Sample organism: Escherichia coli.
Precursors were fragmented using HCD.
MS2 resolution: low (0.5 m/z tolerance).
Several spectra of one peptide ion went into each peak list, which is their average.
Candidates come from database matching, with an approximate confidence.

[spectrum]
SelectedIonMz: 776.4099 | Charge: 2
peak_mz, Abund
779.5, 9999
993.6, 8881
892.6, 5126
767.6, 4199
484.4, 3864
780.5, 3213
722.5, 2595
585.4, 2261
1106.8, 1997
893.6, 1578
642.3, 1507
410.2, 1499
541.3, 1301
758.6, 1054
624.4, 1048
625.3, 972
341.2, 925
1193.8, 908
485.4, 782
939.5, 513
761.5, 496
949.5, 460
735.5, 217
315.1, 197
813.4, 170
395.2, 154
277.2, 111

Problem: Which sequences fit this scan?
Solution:
  EDNSLTIGHTPLVR (prob. 0.99)

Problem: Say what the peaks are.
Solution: 779.5 (y7) | 993.6 (y9) | 892.6 (y8) | 767.6 (p-H2O++) | 484.4 (y4) | 780.5 (y7 M+1) | 722.5 (y6) | 585.4 (y5) | 1106.8 (y10) | 893.6 (y8 M+1) | 642.3 (b6-H2O) | 541.3 (b5-H2O) | 341.2 (b3-H2O) | 1193.8 (y11) | 485.4 (y4 M+1) | 939.5 (a9) | 761.5 (y7-H2O) | 949.5 (b9-H2O) | 813.4 (b8-NH3)

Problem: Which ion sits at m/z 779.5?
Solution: m/z 779.5, ion y7, the last 7 residues (GHTPLVR), charge 1+.

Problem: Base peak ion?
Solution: Assignment for m/z 779.5: y7, i.e. the last 7 residues (GHTPLVR), charge 1+.